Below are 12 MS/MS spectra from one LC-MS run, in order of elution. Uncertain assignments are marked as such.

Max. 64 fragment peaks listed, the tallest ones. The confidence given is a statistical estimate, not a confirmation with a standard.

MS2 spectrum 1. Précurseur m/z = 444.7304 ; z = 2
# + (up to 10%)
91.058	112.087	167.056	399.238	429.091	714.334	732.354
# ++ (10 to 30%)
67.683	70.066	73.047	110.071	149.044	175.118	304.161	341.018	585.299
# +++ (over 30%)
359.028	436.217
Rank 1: RIEGEER
Confidence in the match: very likely, 95%
Other contenders: none found
PTMs: none
Calculated monoisotopic mass: 887.4461 Da
Share of listed intensity explained: 35%
Labelled peaks: 112.087 is immonium R-NH3; 175.118 is y1; 304.161 is y2; 399.238 is b3; 436.217 is prec-NH3++; 585.299 is b5; 714.334 is b6; 732.354 is y6

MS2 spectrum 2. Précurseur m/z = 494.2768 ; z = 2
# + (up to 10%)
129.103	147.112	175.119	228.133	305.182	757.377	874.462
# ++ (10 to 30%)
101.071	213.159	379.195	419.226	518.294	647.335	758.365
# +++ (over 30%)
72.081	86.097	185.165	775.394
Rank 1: IVQEVNSAK
Confidence in the match: near certain, 99%
Other contenders: none found
PTMs: none
Calculated monoisotopic mass: 986.5397 Da
Share of listed intensity explained: 100%
Labelled peaks: 72.081 is immonium V; 86.097 is immonium L/I; 101.071 is immonium Q; 129.103 is y1-H2O; 147.112 is y1; 185.165 is a2; 213.159 is b2; 228.133 is internal VQ; 305.182 is y3; 379.195 is y7-H2O++; 419.226 is y4; 518.294 is y5; 647.335 is y6; 757.377 is y7-H2O; 758.365 is y7-NH3; 775.394 is y7; 874.462 is y8

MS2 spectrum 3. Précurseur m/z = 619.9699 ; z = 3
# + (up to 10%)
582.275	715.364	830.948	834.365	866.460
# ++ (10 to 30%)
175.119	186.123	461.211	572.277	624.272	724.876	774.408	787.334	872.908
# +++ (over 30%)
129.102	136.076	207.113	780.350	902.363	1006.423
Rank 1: IGKAETDLKDYYGNDR
Confidence in the match: near certain, 99%
Other contenders: none found
PTMs: none
Calculated monoisotopic mass: 1856.8905 Da
Share of listed intensity explained: 50%
Labelled peaks: 136.076 is immonium Y; 175.119 is y1; 186.123 is internal GK; 461.211 is y4; 572.277 is y9++; 582.275 is y15+++; 624.272 is y5; 715.364 is b7; 780.350 is y13++; 787.334 is y6; 872.908 is y15++; 902.363 is y7

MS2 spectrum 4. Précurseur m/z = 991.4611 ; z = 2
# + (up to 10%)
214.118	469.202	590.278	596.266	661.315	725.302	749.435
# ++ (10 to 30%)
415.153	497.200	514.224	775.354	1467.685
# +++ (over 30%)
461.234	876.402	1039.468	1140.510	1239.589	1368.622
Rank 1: VNGNEVEVTYTNAEGEQK with an M+1 precursor
Confidence in the match: very likely, 90%
Other contenders: none found
PTMs: none
Calculated monoisotopic mass: 1979.9072 Da
Share of listed intensity explained: 97%
Labelled peaks: 214.118 is b2; 415.153 is internal NGNE; 461.234 is y4; 497.200 is b5-NH3; 514.224 is b5; 590.278 is y5; 596.266 is b6-NH3; 661.315 is y6; 725.302 is b7-NH3; 775.354 is y7; 876.402 is y8; 1039.468 is y9; 1140.510 is y10; 1239.589 is y11; 1368.622 is y12; 1467.685 is y13

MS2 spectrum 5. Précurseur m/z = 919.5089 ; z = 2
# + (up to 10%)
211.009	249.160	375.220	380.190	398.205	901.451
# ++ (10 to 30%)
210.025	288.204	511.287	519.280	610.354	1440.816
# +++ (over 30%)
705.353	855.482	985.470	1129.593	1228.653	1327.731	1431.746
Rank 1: GAPTALVVNQENKVELR
Confidence in the match: very likely, 90%
Other contenders: none found
PTMs: none
Calculated monoisotopic mass: 1837.0058 Da
Share of listed intensity explained: 57%
Labelled peaks: 288.204 is y2; 380.190 is b5-H2O; 398.205 is b5; 511.287 is b6; 610.354 is b7; 855.482 is y15++; 1129.593 is y9; 1228.653 is y10; 1327.731 is y11; 1440.816 is y12

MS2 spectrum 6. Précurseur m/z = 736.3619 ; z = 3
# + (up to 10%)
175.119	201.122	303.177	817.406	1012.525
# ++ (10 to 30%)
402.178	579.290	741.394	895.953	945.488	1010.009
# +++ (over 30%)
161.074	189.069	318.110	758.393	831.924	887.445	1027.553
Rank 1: GMEVQFPYDKASIGHEGTLK
Confidence in the match: very likely, 90%
Other contenders: none found
PTMs: none
Calculated monoisotopic mass: 2206.0729 Da
Share of listed intensity explained: 68%
Labelled peaks: 161.074 is a2; 189.069 is b2; 201.122 is y4-NH3++; 318.110 is b3; 758.393 is y14++; 831.924 is y15++; 887.445 is y16-NH3++; 895.953 is y16++; 945.488 is y17++; 1010.009 is y18++

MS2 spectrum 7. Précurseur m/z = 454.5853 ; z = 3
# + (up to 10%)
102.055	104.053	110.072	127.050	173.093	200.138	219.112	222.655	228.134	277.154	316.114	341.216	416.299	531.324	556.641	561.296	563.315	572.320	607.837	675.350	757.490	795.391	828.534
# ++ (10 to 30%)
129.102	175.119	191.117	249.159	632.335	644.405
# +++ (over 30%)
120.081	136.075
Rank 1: FAEDAALLDKLR
Confidence in the match: near certain, 99%
Other contenders: none found
PTMs: none
Calculated monoisotopic mass: 1360.7351 Da
Share of listed intensity explained: 60%
Labelled peaks: 102.055 is immonium E; 120.081 is immonium F; 175.119 is y1; 191.117 is a2; 200.138 is y3-NH3++; 219.112 is b2; 316.114 is internal AED; 416.299 is y3; 531.324 is y4; 563.315 is y10-H2O++; 572.320 is y10++; 607.837 is y11++; 644.405 is y5; 757.490 is y6; 828.534 is y7

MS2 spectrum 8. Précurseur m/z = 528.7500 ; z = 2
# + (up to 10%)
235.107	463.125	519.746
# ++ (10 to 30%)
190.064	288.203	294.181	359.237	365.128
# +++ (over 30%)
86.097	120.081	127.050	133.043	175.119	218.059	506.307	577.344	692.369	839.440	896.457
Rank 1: C(cam)GFDAFAIR
Confidence in the match: very likely, 95%
Other contenders: C(cam)GFDAFALR - long shot, 5%
PTMs: carbamidomethylation on C1
Calculated monoisotopic mass: 1055.4859 Da
Share of listed intensity explained: 90%
Labelled peaks, taking the likeliest candidate: 86.097 is immonium L/I; 120.081 is immonium F; 133.043 is a1; 175.119 is y1; 190.064 is a2; 218.059 is b2; 288.203 is y2; 359.237 is y3; 365.128 is b3; 506.307 is y4; 519.746 is prec-H2O++; 577.344 is y5; 692.369 is y6; 839.440 is y7; 896.457 is y8

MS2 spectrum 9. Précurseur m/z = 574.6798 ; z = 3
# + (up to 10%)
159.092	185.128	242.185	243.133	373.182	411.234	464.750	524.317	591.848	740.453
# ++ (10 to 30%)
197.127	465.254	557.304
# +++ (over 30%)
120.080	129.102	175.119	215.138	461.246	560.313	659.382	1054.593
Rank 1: ELALLKPNALVVNTAR
Confidence in the match: very likely, 90%
Other contenders: none found
PTMs: none
Calculated monoisotopic mass: 1721.0200 Da
Share of listed intensity explained: 57%
Labelled peaks: 175.119 is y1; 185.128 is internal LA; 215.138 is a2; 242.185 is internal LK; 243.133 is b2; 411.234 is internal KPNA; 461.246 is y4; 560.313 is y5; 591.848 is y11++; 659.382 is y6; 740.453 is y14++; 1054.593 is y10

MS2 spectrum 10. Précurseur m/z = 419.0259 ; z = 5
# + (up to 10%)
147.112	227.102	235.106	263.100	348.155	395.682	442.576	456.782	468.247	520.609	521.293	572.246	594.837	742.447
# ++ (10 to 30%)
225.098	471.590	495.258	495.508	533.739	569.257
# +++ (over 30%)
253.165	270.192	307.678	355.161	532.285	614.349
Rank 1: LRFDFSHFEAVKPEQIK
Confidence in the match: toss-up, 50%
Other contenders: LRFDFSHFEAVKPEQLK - toss-up, 50%
Labelled peaks, taking the likeliest candidate: 147.112 is y1; 225.098 is internal SH; 227.102 is internal PE; 235.106 is internal FS; 253.165 is b2-NH3; 263.100 is internal FD; 270.192 is b2; 307.678 is y5++; 348.155 is internal FEA; 355.161 is internal PEQ; 442.576 is y11+++; 456.782 is y8++; 468.247 is internal PEQI; 471.590 is y12+++; 520.609 is y13+++; 521.293 is y9++; 532.285 is b4; 594.837 is y10++; 614.349 is y5; 742.447 is y6

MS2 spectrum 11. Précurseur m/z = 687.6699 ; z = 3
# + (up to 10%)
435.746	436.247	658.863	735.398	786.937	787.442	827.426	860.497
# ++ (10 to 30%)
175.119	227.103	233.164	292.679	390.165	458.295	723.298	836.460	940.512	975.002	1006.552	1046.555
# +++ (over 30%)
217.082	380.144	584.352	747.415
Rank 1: SEYVPEYFGELYPALQR
Confidence in the match: very likely, 90%
Other contenders: none found
PTMs: none
Calculated monoisotopic mass: 2059.9891 Da
Share of listed intensity explained: 70%
Labelled peaks: 175.119 is y1; 217.082 is b2; 227.103 is internal PE; 292.679 is y5++; 380.144 is b3; 390.165 is internal PEY; 584.352 is y5; 723.298 is internal PEYFGE; 747.415 is y6; 860.497 is y7; 1046.555 is y9

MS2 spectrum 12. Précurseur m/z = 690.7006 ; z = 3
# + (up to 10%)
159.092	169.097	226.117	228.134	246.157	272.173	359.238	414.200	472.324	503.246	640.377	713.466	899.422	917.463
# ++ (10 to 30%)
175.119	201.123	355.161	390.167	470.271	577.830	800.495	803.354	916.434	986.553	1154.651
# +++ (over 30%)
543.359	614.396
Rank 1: LNGEPYELPAGESVAALLAR
Confidence in the match: near certain, 99%
Other contenders: none found
PTMs: none
Calculated monoisotopic mass: 2069.0793 Da
Share of listed intensity explained: 86%
Labelled peaks: 169.097 is internal PA; 175.119 is y1; 226.117 is internal PAG; 228.134 is b2; 246.157 is y2; 355.161 is internal PAGE; 359.238 is y3; 390.167 is internal EPY; 414.200 is b4; 472.324 is y4; 503.246 is internal PYEL; 543.359 is y5; 577.830 is y12++; 614.396 is y6; 713.466 is y7; 800.495 is y8; 803.354 is b7; 899.422 is b8-NH3; 916.434 is b8; 986.553 is y10; 1154.651 is y12

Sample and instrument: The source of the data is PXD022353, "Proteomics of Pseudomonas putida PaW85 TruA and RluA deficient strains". Organism of origin: Pseudomonas putida KT2440. Recorded for this sample: strain: PaW85 (KT2440 isogenic); material: whole cells; genotype: wild type; medium: M9 glucose + casamino acids; time: mid-log phase. Protease used: trypsin. These spectra were measured on LTQ Orbitrap XL.